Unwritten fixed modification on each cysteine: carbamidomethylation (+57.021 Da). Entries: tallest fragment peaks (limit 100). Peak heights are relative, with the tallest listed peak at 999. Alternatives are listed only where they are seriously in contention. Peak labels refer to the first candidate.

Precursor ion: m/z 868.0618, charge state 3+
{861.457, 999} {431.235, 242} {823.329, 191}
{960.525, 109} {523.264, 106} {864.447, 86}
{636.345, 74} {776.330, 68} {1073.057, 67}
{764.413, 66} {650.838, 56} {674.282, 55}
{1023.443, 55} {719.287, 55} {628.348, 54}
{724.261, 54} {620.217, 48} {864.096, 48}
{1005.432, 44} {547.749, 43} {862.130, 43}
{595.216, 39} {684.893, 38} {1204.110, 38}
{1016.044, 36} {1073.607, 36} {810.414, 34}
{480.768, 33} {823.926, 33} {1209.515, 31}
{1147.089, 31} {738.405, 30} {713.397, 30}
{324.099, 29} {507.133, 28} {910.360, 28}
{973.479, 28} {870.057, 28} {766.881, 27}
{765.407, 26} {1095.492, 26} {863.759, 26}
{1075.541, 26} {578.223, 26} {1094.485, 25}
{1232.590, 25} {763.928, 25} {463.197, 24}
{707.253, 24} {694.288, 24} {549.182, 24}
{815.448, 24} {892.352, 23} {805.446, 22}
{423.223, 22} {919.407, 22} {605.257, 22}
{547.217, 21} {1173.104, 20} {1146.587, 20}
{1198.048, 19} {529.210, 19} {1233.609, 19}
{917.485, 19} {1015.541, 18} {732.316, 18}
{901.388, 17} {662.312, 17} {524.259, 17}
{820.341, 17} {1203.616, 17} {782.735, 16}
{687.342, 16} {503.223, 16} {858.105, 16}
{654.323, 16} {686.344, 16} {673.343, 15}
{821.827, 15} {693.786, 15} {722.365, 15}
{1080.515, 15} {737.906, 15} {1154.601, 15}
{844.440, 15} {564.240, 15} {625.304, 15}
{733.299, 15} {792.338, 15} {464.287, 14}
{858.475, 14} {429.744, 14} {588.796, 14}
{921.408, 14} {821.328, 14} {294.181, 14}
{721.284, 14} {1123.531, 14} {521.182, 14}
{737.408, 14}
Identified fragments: {"y4": 523.264, "y5 +L": 636.345, "y6 +Q": 764.413, "y7 +P": 861.457, "y7^2": 431.235, "y8 +V": 960.525, "y8^2": 480.768, "y9 +L": 1073.607, "b2 +YC": 324.099, "b5 +VGD": 595.216, "b6 +E": 724.261, "b7 +V": 823.329, "b8 +S": 910.360, "b9 +L": 1023.443, "b10 +A": 1094.485, "b11 +D": 1209.515, "y7-17": 844.440, "b8-18": 892.352, "b9-18": 1005.432, "int(ADCC)": 507.133, "int(DCCL)": 549.182, "int(PQLYNA)": 687.342, "b10 iso1": 1095.492}
Candidates, best first:
- YCVGDEVSLADCCLVPQLYNAR (0.95)
Molecular formula: C110H172N30O37S3
Mass error: -1.0 ppm
Matched intensity: 54%
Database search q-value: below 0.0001
Observed mass: 2601.164 Da

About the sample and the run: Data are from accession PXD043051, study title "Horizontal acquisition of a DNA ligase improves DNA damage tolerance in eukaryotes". The sample derives from Adineta vaga. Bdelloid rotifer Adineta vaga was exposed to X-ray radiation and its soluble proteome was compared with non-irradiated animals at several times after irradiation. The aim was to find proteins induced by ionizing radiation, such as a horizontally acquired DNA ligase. Experimental condition: material: whole animal soluble protein extract. The protein sample was treated with trypsin for digestion. Run on timsTOF Pro.